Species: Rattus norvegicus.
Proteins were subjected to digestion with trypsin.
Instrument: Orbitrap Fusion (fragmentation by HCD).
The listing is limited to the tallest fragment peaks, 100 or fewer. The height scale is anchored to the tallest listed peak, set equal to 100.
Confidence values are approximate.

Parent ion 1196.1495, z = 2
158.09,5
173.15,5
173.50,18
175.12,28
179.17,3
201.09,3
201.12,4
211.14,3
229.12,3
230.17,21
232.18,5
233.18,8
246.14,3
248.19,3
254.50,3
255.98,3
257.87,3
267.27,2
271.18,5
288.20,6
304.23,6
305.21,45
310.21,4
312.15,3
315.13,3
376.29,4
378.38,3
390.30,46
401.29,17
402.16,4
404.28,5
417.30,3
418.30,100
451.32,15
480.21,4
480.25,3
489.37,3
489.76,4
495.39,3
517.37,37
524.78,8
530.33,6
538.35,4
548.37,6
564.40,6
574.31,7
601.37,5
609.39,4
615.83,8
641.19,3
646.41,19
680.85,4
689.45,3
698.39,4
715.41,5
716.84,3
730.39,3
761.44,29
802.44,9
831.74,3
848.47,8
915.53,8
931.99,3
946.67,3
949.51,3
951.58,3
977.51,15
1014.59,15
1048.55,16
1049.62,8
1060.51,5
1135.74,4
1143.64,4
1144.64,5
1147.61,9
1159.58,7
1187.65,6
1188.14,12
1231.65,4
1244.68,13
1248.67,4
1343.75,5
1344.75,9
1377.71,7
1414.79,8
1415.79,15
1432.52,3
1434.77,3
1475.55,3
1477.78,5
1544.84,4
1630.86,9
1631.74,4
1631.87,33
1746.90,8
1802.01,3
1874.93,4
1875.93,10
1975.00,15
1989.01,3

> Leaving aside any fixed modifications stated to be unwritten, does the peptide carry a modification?
Affirmative: a TMTpro tag on the N-terminus.

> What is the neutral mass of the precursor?
M = (m/z − 1.00728) × 2 = 2390.284 Da.

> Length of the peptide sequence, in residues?
Residues: 19.

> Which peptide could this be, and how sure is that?
[TMTpro]-IVEDSEAVTEVLSNAELLR
Match confidence: 0.99
Not ruled out: none found

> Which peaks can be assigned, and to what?
418.30: b1
390.30: a1
305.21: intact tag
517.37: b2
761.44: b4
175.12: y1
646.41: b3
401.29: y3
1048.55: b7
1014.59: y9
977.51: b6
1244.68: y11
1630.86: y15
802.44: y7
1147.61: b8
848.47: b5
915.53: y8
1414.79: y13
1377.71: b10
530.33: y4
288.20: y2
715.41: y6
601.37: y5
1144.64: y10 13C
1343.75: y12
158.09: y1-NH3
271.18: y2-NH3
1143.64: y10
201.12: VT internal
1874.93: y17
402.16: SNAE internal
698.39: y6-NH3
1248.67: b9
949.51: a6
229.12: VE internal
315.13: NAE internal
489.37: a2
201.09: EA internal

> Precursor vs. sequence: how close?
The calculated value is m/z 1196.1505, and the resulting error is -0.9 ppm.